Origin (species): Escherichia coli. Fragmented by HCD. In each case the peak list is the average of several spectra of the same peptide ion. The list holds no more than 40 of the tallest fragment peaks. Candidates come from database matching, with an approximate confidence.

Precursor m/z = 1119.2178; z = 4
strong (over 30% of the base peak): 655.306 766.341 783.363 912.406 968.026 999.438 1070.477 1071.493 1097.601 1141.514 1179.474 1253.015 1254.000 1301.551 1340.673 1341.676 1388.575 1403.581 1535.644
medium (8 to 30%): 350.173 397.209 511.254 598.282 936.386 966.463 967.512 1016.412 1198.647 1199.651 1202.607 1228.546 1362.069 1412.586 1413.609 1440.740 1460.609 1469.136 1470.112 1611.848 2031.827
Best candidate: AKDGEHQ[Deamidated]TVMMGWTGDN[Deamidated]GDPDN[Deamidated]FFATLFSC[Carbamidomethyl]AASEQGSNYSK - 0.90
Modified residues: deamidation on Q7, deamidation on N17, deamidation on N22 and carbamidomethylation on C30
Intensity explained: 52%
Organism: Escherichia coli
Order not fixed by the main ion series: A1-F23, F24-L27, Y39-K41
Peaks accounted for: [(999.438, "y9+"), (1070.477, "y10+"), (655.306, "y6+"), (1388.575, "y13+"), (1535.644, "y14+"), (1141.514, "y11+"), (1071.493, "y10+ isotope"), (783.363, "y7+"), (1301.551, "y12+"), (1254.000, "b23++"), (912.406, "y8+"), (766.341, "y7-NH3+"), (511.254, "y4+"), (397.209, "y3+"), (598.282, "y5+"), (1470.112, "b27++")]